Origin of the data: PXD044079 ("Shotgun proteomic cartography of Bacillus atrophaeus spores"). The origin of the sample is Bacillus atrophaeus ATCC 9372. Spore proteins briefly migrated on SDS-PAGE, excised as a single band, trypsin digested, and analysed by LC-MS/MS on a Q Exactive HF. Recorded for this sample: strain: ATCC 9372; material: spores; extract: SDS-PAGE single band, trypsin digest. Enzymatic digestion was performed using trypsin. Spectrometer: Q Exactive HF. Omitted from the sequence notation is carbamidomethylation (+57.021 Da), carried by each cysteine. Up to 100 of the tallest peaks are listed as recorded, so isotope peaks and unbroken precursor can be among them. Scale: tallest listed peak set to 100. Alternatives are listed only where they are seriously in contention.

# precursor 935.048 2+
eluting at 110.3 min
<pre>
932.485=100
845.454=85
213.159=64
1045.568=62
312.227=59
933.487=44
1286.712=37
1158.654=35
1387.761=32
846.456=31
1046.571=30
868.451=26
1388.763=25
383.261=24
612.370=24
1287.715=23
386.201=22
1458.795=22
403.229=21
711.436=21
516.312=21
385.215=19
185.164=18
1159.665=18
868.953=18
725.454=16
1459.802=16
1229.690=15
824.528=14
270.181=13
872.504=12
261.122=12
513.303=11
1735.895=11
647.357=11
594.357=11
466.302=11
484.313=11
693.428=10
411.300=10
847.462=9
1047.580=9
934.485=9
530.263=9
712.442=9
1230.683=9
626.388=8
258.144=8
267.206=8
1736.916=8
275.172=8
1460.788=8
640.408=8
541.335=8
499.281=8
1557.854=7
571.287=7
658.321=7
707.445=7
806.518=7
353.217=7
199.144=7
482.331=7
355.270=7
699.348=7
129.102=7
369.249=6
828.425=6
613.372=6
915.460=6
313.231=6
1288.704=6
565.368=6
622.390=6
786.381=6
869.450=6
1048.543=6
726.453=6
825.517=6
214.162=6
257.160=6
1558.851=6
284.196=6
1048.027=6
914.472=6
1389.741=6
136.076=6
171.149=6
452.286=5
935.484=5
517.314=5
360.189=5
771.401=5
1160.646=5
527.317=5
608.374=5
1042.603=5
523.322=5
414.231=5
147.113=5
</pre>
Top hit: VLVVATGALLSPTMIQQK
Conf.: 99%
Modified residues: none
Monoisotopic mass: 1868.0805 Da
Share of listed intensity explained: 73%
Cleavages seen: 15 of 17
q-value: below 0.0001
Taxon: Bacillus atrophaeus
Order taken from the database: V1-L2, P12-T13
Annotated peaks:
y_1-H2O: 129.102
y_1: 147.113
int(VV-CO): 171.149
a_2: 185.164
int(VV): 199.144
b_2: 213.159
b_2 M+1: 214.162
y_2-H2O: 257.160
y_2-NH3: 258.144
int(VVA): 270.181
y_2: 275.172
b_3: 312.227
b_3 M+1: 313.231
y_3-NH3: 386.201
y_3: 403.229
b_4: 411.300
b_5: 482.331
y_4-NH3: 499.281
y_4: 516.312
y_4 M+1: 517.314
b_6-H2O: 565.368
int(PTMIQ): 571.287
b_7-H2O: 622.390
b_7: 640.408
y_5: 647.357
b_8-H2O: 693.428
int(PTMIQQ): 699.348
b_8: 711.436
b_8 M+1: 712.442
b_9-H2O: 806.518
b_9: 824.528
y_7-NH3: 828.425
y_7: 845.454
y_7 M+1: 846.456
y_7 M+2: 847.462
y_8-H2O: 914.472
y_8-NH3: 915.460
y_8: 932.485
y_8 M+1: 933.487
y_8 M+2: 934.485
y_8 M+3: 935.484
y_9: 1045.568
y_9 M+1: 1046.571
y_9 M+2: 1047.580
y_10: 1158.654
y_10 M+1: 1159.665
y_11: 1229.690
y_11 M+1: 1230.683
y_12: 1286.712
y_12 M+1: 1287.715
y_13: 1387.761
y_13 M+1: 1388.763
y_14: 1458.795
y_14 M+1: 1459.802
y_15: 1557.854
y_15 M+1: 1558.851